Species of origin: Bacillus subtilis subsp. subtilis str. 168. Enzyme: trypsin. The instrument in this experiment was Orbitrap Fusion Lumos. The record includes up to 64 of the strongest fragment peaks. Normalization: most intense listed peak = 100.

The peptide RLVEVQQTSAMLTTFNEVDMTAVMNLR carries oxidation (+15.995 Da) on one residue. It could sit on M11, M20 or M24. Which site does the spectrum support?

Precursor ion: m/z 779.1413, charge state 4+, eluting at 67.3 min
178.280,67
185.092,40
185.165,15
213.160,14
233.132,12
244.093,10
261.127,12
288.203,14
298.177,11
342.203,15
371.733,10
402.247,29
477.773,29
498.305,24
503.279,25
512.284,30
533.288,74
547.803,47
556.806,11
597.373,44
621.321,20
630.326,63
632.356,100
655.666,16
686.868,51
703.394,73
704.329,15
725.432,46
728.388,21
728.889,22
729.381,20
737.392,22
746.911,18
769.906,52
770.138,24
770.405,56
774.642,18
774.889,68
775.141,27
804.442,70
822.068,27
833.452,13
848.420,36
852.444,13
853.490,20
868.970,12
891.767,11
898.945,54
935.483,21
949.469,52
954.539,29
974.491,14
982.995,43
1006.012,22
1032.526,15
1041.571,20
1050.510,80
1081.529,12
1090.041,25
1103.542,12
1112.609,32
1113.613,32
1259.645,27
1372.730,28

There is a fit between b11++ at 630.326, b12++ at 686.868 and y9 at 1050.510 and M11, and none between b11++ at 630.326, b12++ at 686.868 and y9 at 1050.510 and M20. The modification must be on M11, not on M24, to fit y4 at 533.288, y5 at 632.356 and y9 at 1050.510. Result: site M11, RLVEVQQTSAM(ox)LTTFNEVDMTAVMNLR.

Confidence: high, 99%
Assignments: 632.356 [y5], 1050.510 [y9], 533.288 [y4], 703.394 [y6], 804.442 [y7], 774.889 [prec-NH3++++], 630.326 [b11++], 686.868 [b12++], 547.803 [b10-H2O++], 725.432 [b6], 597.373 [b5], 982.995 [b17++], 1113.613 [b10 13C], 1112.609 [b10], 512.284 [b9-H2O++], 402.247 [y3], 954.539 [b8], 477.773 [b8++], 1372.730 [b12], 1259.645 [b11], 775.141 [prec-NH3++++ 13C], 1090.041 [b19++], 498.305 [b4], 737.392 [b13++], 728.889 [b13-H2O++ 13C], 935.483 [y8], 728.388 [b13-H2O++], 1041.571 [b9], 621.321 [b11-H2O++], 853.490 [b7], 774.642 [prec-H2O++++], 185.165 [internal LV-CO], 1032.526 [b18++], 342.203 [internal LVE], 288.203 [y2], 213.160 [internal LV], 852.444 [b15-H2O++], 261.127 [internal M(ox)L], 1081.529 [b19-NH3++], 233.132 [internal M(ox)L-CO], 556.806 [b10++], 244.093 [internal NE]